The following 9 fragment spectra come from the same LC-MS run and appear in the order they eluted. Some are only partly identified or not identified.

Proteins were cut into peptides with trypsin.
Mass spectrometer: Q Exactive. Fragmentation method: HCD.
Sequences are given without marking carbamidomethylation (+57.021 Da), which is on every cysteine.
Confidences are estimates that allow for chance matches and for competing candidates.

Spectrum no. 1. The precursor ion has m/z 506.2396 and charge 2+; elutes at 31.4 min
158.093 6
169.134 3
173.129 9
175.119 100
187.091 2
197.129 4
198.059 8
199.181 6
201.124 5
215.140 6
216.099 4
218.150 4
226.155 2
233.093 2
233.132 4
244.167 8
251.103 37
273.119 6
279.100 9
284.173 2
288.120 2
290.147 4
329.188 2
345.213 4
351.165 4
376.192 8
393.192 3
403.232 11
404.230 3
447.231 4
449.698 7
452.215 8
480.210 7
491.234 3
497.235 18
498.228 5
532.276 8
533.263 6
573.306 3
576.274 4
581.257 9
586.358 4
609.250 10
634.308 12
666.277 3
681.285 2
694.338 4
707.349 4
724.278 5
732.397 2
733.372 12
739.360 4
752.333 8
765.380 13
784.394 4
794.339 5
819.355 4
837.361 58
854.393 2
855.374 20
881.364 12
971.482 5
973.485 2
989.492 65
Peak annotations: 175.119 -> y1+; 290.147 -> y2+; 403.232 -> y3+; 532.276 -> y4+; 449.698 -> y7++; 201.124 -> b2+; 329.188 -> b3+; 480.210 -> b4+; 609.250 -> b5+; 837.361 -> b7+; 158.093 -> y1-NH3+; 273.119 -> y2-NH3+; 666.277 -> y5-NH3+; 794.339 -> y6-NH3+; 881.364 -> y7-NH3+; 819.355 -> b7-H2O+; 173.129 -> a2+; 452.215 -> a4+; 581.257 -> a5+; 497.235 -> parent-H2O++; 216.099 -> internal SQ
Top hit: LSQEEIDR with a sodium ion in place of a proton (+21.982 Da); the site is not settled 90%
Neutral mass: 1010.465 Da

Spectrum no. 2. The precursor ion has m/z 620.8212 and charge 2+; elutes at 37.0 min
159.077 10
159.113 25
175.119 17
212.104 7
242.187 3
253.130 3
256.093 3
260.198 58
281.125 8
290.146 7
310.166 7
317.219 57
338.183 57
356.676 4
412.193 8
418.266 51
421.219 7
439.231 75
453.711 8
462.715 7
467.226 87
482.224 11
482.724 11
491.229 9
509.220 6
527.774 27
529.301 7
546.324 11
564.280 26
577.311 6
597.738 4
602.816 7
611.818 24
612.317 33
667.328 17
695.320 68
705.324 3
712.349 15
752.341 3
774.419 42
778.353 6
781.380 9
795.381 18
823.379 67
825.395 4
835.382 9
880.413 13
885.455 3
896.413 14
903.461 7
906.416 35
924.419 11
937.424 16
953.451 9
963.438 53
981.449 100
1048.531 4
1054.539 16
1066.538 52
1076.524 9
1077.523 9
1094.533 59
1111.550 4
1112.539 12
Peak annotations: none made
Top hit: no confident match
Neutral mass: 1239.628 Da

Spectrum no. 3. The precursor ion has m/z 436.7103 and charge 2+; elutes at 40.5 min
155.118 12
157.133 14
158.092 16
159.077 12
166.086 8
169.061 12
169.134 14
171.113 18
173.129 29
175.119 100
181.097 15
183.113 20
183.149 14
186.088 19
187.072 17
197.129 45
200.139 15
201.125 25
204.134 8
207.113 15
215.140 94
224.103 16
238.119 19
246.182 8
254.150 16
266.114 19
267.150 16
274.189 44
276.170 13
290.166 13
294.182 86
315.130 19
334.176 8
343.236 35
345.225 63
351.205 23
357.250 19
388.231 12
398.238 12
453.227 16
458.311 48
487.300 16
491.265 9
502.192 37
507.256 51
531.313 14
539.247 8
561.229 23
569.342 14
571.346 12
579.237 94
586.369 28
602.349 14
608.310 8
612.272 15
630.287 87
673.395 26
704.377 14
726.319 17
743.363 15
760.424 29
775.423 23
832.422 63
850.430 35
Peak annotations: 294.182 -> y2+; 630.287 -> y5+; 743.363 -> y6+; 579.237 -> b5+; 726.319 -> b6+; 276.170 -> y2-H2O+; 612.272 -> y5-H2O+; 561.229 -> b5-H2O+; 215.140 -> a2+
Top hit: EIAQDFK + a sodium ion in place of a proton (+21.982 Da) (site open) 90%
Neutral mass: 871.406 Da

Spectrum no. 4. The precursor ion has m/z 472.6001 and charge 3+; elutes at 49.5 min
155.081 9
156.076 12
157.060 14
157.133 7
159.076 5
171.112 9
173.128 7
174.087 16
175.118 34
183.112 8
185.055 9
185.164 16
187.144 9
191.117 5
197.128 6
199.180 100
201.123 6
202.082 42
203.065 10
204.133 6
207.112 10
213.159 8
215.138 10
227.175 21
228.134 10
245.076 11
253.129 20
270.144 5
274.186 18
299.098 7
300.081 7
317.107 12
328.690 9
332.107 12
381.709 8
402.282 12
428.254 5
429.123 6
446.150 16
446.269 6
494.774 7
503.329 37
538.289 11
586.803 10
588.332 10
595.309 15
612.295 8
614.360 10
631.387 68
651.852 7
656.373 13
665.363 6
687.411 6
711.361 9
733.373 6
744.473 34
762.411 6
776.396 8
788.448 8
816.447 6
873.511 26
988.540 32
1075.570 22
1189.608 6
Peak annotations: 175.118 -> y1+; 274.186 -> y2+; 503.329 -> y4+; 631.387 -> y5+; 744.473 -> y6+; 873.511 -> y7+; 988.540 -> y8+; 494.774 -> y8++; 1075.570 -> y9+; 538.289 -> y9++; 1189.608 -> y10+; 595.309 -> y10++; 651.852 -> y11++; 227.175 -> b2+; 614.360 -> y5-NH3+; 586.803 -> y10-NH3++; 199.180 -> a2+; 174.087 -> internal NS-CO; 185.055 -> internal SD-H2O; 202.082 -> internal NS; 203.065 -> internal SD; 228.134 -> internal IN; 245.076 -> internal DE; 299.098 -> internal NSD-H2O; 317.107 -> internal NSD; 332.107 -> internal SDE; 446.150 -> internal NSDE
Top hit: IINSDEIQSK(me)VR 55%
Neutral mass: 1414.778 Da

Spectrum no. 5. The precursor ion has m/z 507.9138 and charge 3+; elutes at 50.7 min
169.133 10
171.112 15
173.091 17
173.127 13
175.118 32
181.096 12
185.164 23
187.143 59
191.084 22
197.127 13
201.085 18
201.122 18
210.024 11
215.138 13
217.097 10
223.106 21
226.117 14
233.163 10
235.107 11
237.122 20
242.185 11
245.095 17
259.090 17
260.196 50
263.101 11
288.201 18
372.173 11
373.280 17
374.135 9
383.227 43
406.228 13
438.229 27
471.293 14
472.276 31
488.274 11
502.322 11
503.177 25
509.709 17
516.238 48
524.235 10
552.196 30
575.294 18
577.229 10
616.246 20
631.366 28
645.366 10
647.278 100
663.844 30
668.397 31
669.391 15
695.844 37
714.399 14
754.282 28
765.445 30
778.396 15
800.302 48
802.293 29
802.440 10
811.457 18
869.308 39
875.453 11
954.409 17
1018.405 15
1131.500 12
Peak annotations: 260.196 -> y2+; 373.280 -> y3+; 187.143 -> y3++; 502.322 -> y4+; 631.366 -> y5+; 778.396 -> y6+; 875.453 -> y7+; 438.229 -> y7++; 695.844 -> y11++; 647.278 -> b5+; 242.185 -> y2-H2O+; 714.399 -> y6-CH4SO+; 811.457 -> y7-CH4SO+; 406.228 -> y7-CH4SO++; 663.844 -> y11-CH4SO++; 191.084 -> a2+; 372.173 -> internal EEI; 374.135 -> internal D(me)PM(ox); 503.177 -> internal D(me)PM(ox)E; 516.238 -> internal SE(me)RD(me)
Top hit: MSE(me)RD(me)PM(ox)EEIIK 35%; or MSER(me)D(me)PM(ox)EEIIK 30%; or MSE(me)R(me)DPM(ox)EEIIK 25%
Neutral mass: 1520.720 Da

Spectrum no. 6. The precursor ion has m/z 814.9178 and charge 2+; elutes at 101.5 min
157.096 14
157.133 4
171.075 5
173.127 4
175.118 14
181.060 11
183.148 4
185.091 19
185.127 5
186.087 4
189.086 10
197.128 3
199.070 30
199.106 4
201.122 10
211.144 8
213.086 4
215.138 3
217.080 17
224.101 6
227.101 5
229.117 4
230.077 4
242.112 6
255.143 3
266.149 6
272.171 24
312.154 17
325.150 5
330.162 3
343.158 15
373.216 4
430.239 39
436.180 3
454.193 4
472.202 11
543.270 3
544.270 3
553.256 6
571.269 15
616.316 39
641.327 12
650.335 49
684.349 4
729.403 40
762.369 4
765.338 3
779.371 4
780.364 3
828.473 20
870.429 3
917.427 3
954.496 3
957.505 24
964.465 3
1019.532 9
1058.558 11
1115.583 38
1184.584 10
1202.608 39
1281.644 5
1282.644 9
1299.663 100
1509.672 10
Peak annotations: none made
Top hit: no peptide assigned
Neutral mass: 1627.821 Da

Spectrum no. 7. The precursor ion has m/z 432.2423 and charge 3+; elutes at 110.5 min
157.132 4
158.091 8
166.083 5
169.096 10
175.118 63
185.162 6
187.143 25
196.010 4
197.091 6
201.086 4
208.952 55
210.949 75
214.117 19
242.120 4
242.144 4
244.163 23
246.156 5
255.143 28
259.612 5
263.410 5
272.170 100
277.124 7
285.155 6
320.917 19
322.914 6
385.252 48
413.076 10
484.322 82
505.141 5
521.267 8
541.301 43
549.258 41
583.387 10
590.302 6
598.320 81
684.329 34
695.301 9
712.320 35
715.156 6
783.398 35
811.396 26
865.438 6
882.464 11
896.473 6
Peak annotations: 175.118 -> y1+; 272.170 -> y2+; 385.252 -> y3+; 484.322 -> y4+; 583.387 -> y5+; 541.301 -> y9++; 598.320 -> y10++; 214.117 -> b2+; 285.155 -> b3+; 549.258 -> b5+; 712.320 -> b6+; 811.396 -> b7+; 158.091 -> y1-NH3+; 255.143 -> y2-NH3+; 197.091 -> b2-NH3+; 695.301 -> b6-NH3+; 521.267 -> a5+; 684.329 -> a6+; 783.398 -> a7+
Top hit: VNALEYVVIPR, carrying a sodium ion in place of a proton (+21.982 Da) at an undetermined site 90%
Neutral mass: 1293.705 Da

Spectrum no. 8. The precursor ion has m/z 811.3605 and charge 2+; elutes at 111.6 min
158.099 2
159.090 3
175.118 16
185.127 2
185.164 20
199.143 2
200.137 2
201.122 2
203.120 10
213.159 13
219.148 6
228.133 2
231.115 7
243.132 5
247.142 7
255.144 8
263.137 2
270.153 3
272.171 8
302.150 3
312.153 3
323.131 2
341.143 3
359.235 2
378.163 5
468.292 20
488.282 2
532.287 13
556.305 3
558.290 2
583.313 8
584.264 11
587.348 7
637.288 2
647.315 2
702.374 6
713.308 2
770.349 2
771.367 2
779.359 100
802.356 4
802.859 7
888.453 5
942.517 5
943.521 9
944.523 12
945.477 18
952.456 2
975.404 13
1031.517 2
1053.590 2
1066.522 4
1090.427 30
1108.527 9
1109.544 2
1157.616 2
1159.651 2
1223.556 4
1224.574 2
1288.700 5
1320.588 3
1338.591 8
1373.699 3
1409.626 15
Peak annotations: 175.118 -> y1+; 272.171 -> y2+; 532.287 -> y4+; 647.315 -> y5+; 247.142 -> b2+; 584.264 -> b5+; 713.308 -> b6+; 975.404 -> b8+; 1090.427 -> b9+; 255.144 -> y2-NH3+; 468.292 -> y4-CH4SO+; 583.313 -> y5-CH4SO+; 219.148 -> a2+; 779.359 -> parent-CH4SO++; 802.356 -> parent-H2O++; 802.859 -> parent-H2O++ isotope
Top hit: VFISDEFDDLM(ox)PR + a sodium ion in place of a proton (+21.982 Da) (site open) 90%
Neutral mass: 1620.706 Da

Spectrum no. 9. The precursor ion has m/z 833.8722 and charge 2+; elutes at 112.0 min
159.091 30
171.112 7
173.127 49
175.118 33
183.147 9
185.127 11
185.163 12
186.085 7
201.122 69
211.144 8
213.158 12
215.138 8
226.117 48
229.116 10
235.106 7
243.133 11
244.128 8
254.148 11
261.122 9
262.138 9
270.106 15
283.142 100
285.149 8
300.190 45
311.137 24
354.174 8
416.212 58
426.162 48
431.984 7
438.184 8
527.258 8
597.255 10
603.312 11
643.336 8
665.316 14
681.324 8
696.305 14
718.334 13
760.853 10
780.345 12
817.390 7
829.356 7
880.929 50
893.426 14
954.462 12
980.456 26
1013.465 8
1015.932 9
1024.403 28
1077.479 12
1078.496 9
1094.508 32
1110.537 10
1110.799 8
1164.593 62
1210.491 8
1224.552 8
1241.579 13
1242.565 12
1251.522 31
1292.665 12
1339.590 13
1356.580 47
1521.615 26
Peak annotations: 262.138 -> y2+; 416.212 -> y4+; 780.345 -> y7+; 893.426 -> y8+; 980.456 -> y9+; 1094.508 -> y10+; 1241.579 -> y11+; 1356.580 -> y12+; 311.137 -> b2+; 426.162 -> b3+; 1251.522 -> b10+; 244.128 -> y2-H2O+; 1077.479 -> y10-NH3+; 1224.552 -> y11-NH3+; 1339.590 -> y12-NH3+; 283.142 -> a2+; 270.106 -> internal PGD
Top hit: FYDFNSLNVEPGDK, carrying a sodium ion in place of a proton (+21.982 Da) at an undetermined site 90%
Neutral mass: 1665.730 Da